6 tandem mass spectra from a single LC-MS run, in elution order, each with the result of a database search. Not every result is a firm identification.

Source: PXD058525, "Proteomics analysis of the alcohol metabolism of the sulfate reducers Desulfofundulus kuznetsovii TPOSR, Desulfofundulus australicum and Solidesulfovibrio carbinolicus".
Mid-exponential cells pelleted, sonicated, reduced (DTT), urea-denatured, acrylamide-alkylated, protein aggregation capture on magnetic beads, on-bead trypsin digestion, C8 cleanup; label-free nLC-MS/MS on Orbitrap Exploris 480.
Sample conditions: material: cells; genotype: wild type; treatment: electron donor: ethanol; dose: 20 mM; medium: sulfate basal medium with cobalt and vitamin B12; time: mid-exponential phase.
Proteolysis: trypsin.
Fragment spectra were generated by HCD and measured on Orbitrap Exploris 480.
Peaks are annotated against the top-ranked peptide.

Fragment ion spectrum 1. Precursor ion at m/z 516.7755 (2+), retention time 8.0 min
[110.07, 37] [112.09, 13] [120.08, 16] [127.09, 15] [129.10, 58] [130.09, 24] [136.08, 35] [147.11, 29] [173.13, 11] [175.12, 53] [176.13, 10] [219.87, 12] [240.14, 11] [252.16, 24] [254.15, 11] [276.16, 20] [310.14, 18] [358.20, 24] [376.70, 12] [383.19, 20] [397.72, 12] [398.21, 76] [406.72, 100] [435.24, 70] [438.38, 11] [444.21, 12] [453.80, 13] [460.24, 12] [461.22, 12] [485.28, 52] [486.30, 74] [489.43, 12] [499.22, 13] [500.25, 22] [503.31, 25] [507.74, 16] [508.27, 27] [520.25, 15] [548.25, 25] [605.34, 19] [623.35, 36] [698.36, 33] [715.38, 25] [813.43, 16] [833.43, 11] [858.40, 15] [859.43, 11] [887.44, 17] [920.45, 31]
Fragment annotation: none made
Leading candidate: unidentified
Precursor neutral mass: 1031.536 Da

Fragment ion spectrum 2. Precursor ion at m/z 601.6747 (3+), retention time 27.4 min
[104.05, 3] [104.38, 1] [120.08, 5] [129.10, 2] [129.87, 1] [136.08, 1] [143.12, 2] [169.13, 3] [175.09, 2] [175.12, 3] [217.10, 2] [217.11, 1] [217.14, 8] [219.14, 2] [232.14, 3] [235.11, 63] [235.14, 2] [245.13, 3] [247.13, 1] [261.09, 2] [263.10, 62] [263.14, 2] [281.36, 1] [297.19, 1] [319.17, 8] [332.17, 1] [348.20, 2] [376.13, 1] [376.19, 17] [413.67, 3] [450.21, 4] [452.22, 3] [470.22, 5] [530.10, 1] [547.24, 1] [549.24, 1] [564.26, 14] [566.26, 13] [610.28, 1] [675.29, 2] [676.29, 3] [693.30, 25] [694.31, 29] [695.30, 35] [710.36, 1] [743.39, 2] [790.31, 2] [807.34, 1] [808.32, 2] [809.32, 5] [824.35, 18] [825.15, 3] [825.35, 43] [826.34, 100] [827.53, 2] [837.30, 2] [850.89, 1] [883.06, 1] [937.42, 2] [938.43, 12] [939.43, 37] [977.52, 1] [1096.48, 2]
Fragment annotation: none made
Leading candidate: unassigned
Precursor neutral mass: 1802.002 Da
Several fragments fit a peptide of similar m/z: DFIMENMSGR/2 at m/z 600.27, with 175.12 y1; 232.14 y2; 263.10 b2; 319.17 y3; 376.19 b3; 450.21 y4; 564.26 y5; 693.30 y6; 937.42 y8

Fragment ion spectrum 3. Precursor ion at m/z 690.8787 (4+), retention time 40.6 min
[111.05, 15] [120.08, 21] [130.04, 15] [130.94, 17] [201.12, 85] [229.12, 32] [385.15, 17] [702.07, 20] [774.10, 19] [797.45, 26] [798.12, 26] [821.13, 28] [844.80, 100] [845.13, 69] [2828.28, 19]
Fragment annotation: none made
Leading candidate: no confident match
Precursor neutral mass: 2759.486 Da

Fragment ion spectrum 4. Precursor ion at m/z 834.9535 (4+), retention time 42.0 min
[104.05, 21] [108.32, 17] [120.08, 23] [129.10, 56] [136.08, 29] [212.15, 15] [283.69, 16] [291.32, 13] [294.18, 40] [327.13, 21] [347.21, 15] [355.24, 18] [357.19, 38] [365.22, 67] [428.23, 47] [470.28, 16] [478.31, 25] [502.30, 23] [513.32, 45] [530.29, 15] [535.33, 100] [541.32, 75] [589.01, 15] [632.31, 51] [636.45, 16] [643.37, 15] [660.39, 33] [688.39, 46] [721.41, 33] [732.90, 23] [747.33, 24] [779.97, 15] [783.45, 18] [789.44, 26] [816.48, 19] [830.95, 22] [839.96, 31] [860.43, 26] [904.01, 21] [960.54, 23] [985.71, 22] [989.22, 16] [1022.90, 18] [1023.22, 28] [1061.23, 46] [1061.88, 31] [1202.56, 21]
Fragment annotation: none made
Leading candidate: unassigned
Precursor neutral mass: 3335.785 Da

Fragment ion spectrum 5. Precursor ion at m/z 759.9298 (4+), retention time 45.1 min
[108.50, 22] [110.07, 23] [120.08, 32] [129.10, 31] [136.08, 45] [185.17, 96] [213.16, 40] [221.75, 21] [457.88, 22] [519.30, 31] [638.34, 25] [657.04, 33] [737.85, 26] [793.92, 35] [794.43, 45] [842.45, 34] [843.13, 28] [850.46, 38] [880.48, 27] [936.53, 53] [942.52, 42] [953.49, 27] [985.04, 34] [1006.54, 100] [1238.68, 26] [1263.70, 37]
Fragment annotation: 519.30 y5; 1006.54 y10; 793.92 y15++; 850.46 y16++; 842.45 y24+++; 213.16 b2; 129.10 y1-H2O; 185.17 a2; 110.07 imm(H); 120.08 imm(F)
Leading candidate: VLSVLPKDFPAGILIAQHMPAAFTGPFAK
Confidence in the match: 0.60
Precursor neutral mass: 3035.690 Da

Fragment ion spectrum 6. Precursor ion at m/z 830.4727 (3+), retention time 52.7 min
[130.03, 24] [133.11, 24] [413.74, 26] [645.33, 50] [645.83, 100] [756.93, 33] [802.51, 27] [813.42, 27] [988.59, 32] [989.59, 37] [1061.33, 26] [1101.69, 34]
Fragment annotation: 802.51 y7; 988.59 y9; 1101.69 y10; 645.33 b11++; 813.42 b7-H2O; 989.59 y9 isotope
Leading candidate: TPFSLRETVEEVISVFRPLAAK
Confidence in the match: 0.60
Precursor neutral mass: 2488.396 Da